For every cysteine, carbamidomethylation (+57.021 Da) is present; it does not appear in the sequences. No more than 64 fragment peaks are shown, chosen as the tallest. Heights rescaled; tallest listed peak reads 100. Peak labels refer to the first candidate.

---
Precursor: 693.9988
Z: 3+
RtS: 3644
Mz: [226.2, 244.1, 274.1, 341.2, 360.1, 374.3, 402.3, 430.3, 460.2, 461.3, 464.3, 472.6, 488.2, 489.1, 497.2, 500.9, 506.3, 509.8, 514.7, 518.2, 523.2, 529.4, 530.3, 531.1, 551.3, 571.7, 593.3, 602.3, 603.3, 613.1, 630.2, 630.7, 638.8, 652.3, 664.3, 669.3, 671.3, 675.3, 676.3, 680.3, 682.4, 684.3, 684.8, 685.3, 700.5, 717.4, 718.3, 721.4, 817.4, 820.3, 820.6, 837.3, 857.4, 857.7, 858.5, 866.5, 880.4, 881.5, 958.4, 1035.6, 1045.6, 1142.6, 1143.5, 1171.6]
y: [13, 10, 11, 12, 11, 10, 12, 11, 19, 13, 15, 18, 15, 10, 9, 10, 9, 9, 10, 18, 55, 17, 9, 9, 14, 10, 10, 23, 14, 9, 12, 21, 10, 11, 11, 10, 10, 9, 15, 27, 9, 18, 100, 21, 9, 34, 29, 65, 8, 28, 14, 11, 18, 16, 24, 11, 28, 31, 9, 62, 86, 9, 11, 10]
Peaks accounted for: 464.3 is y4; 518.2 is b4 or b9^2; 523.2 is y10^2; 551.3 is y5; 638.8 is y12^2; 664.3 is y6; 676.3 is b6; 680.3 is b12^2; 721.4 is y7; 820.3 is y8; 866.5 is b16^2; 1035.6 is b9; 1045.6 is y10
Sequence: KFNQASQCAPQVGLSDMAK
Estimated confidence: 0.99
Modified residues: only the fixed ones | Molecular formula: C87H142N26O29S2 | Explained intensity: 34% | Bond coverage: 9 of 18 | Protein: Uncharacterized protein (AB1Y20_019832, A0AB34JW83) | Protein positions: 238-256 | Protein's organism: Prymnesium parvum

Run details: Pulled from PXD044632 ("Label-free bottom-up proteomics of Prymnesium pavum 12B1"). Organism(s): Prymnesium parvum. Experimental condition: strain: 12B1; material: lyophilized cell pellet; extract: tryptic peptides (urea/SDS lysate). Peptides were produced with trypsin as the protease. Spectra were acquired by CID fragmentation; the instrument was Orbitrap Fusion. Fragment m/z values are accurate only to about 0.5.